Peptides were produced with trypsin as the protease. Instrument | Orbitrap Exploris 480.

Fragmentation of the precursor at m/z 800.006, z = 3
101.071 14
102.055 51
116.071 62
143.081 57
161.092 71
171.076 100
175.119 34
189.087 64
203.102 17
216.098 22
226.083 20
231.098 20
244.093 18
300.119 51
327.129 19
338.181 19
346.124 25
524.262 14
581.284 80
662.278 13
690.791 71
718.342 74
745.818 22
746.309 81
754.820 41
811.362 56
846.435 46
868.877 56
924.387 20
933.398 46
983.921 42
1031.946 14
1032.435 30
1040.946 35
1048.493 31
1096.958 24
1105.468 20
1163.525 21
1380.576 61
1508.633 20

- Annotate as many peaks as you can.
  175.119 y1+; 338.181 y2+; 524.262 y3+; 581.284 y4+; 718.342 y5+; 846.435 y6+; 1048.493 y8+; 1163.525 y9+; 662.278 y10++; 1380.576 y11+; 690.791 y11++; 1508.633 y12+; 754.820 y12++; 811.362 y13++; 868.877 y14++; 933.398 y15++; 983.921 y16++; 1040.946 y17++; 1105.468 y18++; 189.087 b2+; 745.818 y12-H2O++; 746.309 y12-NH3++; 924.387 y15-H2O++; 1031.946 y17-H2O++; 1032.435 y17-NH3++; 1096.958 y18-NH3++; 171.076 b2-H2O+; 300.119 b3-H2O+; 161.092 a2+; 203.102 internal TE-CO; 216.098 internal NT; 226.083 internal EN-H2O; 231.098 internal TE; 244.093 internal EN; 346.124 internal TED; 101.071 immonium Q; 102.055 immonium E

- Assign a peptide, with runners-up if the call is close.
    STENTEDIQGC[Carbamidomethyl]DSDKHGWYR (0.99)